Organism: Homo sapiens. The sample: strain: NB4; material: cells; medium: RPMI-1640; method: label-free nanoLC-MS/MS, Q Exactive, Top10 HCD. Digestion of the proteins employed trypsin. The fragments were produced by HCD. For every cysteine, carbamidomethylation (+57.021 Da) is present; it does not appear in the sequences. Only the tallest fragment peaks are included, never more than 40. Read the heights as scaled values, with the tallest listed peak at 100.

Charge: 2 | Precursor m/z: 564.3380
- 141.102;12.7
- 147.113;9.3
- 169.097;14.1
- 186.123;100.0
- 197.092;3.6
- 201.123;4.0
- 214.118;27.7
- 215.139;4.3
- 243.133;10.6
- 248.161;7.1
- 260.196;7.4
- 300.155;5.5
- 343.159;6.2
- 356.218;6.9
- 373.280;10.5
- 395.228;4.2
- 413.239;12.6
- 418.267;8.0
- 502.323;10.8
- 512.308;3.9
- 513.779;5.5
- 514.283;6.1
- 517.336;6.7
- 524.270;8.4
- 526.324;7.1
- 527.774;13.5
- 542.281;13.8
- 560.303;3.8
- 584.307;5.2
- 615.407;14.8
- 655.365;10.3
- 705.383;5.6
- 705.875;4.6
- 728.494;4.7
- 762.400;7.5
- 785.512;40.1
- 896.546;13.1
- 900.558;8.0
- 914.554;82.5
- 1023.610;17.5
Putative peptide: NVQ[Deamidated]GIIEILK
Conf.: 99%
Mods: deamidation on Q3
Formula: C51H90N12O16
Calculated monoisotopic mass: 1126.6598 Da
Error: +1.5 ppm
Explained intensity: 68%
Cleavages seen: 8 of 9
Species: Homo sapiens
Neutral mass: 1126.661 Da
Identified fragments: y1 at 147.113 | a2 at 186.123 | b2-NH3 at 197.092 | b2 at 214.118 | internal IE-CO at 215.139 | internal IE at 243.133 | y2 at 260.196 | internal Q[Deamidated]GI at 300.155 | b3 at 343.159 | internal IIE at 356.218 | y3 at 373.280 | internal Q[Deamidated]GII at 413.239 | y4 at 502.323 | y5 at 615.407 | y6 at 728.494 | y7 at 785.512 | y8-H2O at 896.546 | y8 at 914.554